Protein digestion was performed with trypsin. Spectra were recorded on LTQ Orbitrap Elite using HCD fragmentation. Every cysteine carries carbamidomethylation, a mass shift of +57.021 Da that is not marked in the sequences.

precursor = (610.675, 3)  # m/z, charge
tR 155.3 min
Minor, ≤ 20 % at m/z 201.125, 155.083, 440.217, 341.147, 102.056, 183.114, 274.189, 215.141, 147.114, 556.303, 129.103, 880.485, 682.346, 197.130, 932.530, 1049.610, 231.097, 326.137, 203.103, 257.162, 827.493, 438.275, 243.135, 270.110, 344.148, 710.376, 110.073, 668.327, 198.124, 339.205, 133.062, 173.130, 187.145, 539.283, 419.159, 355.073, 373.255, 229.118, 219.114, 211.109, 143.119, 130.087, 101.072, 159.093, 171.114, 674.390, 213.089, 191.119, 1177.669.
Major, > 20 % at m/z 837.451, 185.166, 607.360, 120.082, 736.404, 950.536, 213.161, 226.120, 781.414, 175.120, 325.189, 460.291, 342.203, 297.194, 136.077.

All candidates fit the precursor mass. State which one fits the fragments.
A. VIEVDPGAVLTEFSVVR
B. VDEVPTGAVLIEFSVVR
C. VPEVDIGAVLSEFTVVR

(A)
Matched b and y ion counts: 16 for A, 7 for B and 11 for C.

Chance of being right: 99%
Explained peaks: 837.451 (y7) | 185.166 (a2) | 607.360 (y5) | 120.082 (imm. F) | 736.404 (y6) | 950.536 (y8) | 213.161 (b2) | 226.120 (int PGA) | 781.414 (b8) | 175.120 (y1) | 325.189 (int PGAV) | 460.291 (y4) | 342.203 (b3) | 201.125 (int EV-CO) | 155.083 (int PG) | 341.147 (int DPGA) | 102.056 (imm. E) | 274.189 (y2) | 215.141 (int LT) | 556.303 (b5) | 880.485 (b9) | 197.130 (int LT-H2O) | 932.530 (y8-H2O) | 1049.610 (y9) | 231.097 (int TE) | 326.137 (int EVD-H2O) | 203.103 (int TE-CO) | 257.162 (y2-NH3) | 438.275 (int PGAVL) | 243.135 (int IE) | 270.110 (int DPG) | 344.148 (int EVD) | 710.376 (b7) | 187.145 (int LT-CO) | 373.255 (y3) | 229.118 (int EV) | 211.109 (int EV-H2O) | 143.119 (int AV-CO) | 171.114 (int AV) | 213.089 (int DP) | 1177.669 (y11)